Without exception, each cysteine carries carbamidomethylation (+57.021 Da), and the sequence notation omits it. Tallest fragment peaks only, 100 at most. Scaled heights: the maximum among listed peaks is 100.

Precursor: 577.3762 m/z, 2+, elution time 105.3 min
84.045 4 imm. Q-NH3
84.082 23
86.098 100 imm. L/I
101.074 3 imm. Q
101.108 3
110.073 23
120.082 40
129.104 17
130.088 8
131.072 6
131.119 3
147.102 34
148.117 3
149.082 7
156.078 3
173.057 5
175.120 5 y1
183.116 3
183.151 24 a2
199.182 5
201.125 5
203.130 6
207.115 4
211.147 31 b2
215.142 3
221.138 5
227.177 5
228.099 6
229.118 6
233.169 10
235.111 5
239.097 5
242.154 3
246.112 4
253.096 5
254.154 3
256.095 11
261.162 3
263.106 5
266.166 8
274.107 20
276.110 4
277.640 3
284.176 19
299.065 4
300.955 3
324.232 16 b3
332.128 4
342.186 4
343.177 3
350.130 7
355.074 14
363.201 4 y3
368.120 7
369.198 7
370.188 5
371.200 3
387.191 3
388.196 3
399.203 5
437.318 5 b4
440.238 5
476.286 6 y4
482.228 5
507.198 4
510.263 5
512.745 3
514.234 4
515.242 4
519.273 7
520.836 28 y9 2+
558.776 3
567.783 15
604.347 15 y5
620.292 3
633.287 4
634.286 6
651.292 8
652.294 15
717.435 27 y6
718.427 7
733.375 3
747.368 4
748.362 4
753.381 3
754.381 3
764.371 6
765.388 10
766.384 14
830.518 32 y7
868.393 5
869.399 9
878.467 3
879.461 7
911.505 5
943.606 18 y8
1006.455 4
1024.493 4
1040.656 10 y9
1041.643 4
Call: IPLLLQLTSR
Match probability: 99%
PTMs: none; Formula: C53H96N14O14; Precursor error: +12.8 ppm; Matched intensity: 36%; Cleavages seen: 8 of 9; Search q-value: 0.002; Measured neutral mass: 1152.738 Da; Termini: one end was not made by the enzyme; Stretches of unproven order: T8-S9

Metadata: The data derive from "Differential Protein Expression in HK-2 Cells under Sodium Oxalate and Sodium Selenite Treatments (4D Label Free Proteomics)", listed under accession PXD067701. The sample derives from Homo sapiens. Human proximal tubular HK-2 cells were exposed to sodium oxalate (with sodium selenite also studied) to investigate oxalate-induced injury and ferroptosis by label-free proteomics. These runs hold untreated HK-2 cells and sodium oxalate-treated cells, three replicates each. Sample conditions: strain: HK-2; material: cells; treatment: sodium oxalate. Digestion of the proteins employed trypsin. Peptides were fragmented with HCD and the spectra were recorded on Q Exactive.